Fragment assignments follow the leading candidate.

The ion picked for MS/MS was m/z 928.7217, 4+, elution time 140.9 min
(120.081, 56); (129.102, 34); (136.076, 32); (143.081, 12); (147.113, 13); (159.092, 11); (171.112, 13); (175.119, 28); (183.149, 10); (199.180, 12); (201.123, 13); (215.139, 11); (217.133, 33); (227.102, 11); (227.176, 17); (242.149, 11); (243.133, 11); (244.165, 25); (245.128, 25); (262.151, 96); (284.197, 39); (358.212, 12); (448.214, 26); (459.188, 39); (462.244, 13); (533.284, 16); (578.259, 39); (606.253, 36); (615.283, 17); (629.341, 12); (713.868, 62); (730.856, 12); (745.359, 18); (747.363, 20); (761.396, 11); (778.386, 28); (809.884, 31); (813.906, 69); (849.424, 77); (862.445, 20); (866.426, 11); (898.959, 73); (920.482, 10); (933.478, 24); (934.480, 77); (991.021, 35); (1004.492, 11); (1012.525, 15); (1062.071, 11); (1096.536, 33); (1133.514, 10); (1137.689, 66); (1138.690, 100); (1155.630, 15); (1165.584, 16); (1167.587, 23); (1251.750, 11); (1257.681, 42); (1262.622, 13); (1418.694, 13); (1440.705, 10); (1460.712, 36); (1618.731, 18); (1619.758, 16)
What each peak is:
* 175.119 = y(1)
* 262.151 = y(2)
* 448.214 = y(4)
* 747.363 = y(7)
* 713.868 = y(13)++
* 778.386 = y(14)++
* 813.906 = y(15)++
* 849.424 = y(16)++
* 898.959 = y(17)++
* 934.480 = y(18)++
* 991.021 = y(19)++
* 1133.514 = b(10)
* 745.359 = b(13)++
* 809.884 = b(14)++
* 866.426 = b(15)++
* 245.128 = y(2)-NH3
* 615.283 = b(6)-H2O
* 143.081 = internal AA
* 171.112 = internal AV
* 199.180 = internal IL-CO
* 215.139 = internal TL
* 227.102 = internal EP
* 227.176 = internal IL
* 242.149 = internal AVA
* 243.133 = internal EL
* 284.197 = internal LAV
Assignment: SMTAELEELEKLDEILAVAAEPTLRPDIADADSR (confidence 90%)
Modified residues: none; Chemical formula: C158H263N41O59S; Matched intensity: 48%; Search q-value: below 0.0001; Observed mass: 3710.858 Da; Stretches of unproven order: S1-E10, K11-D13, P22-D27, I28-D30, A31-D32
Likely co-fragmented peptide: DHAIAATTFSC(+57.02)VAC(+57.02)LAYATEVAWTR (3+, m/z 929.11): y(3) 462.244, y(4) 533.284, y(6) 761.396, y(7) 862.445, y(8) 933.478, y(9) 1096.536, b(15) 1618.731

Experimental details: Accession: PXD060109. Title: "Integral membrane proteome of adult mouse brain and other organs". The origin of the sample is Mus musculus. Sample details: genotype: wild type; material: lung; extract: integral membrane fraction (carbonate-extracted); time: adult. Proteolytic enzyme: trypsin.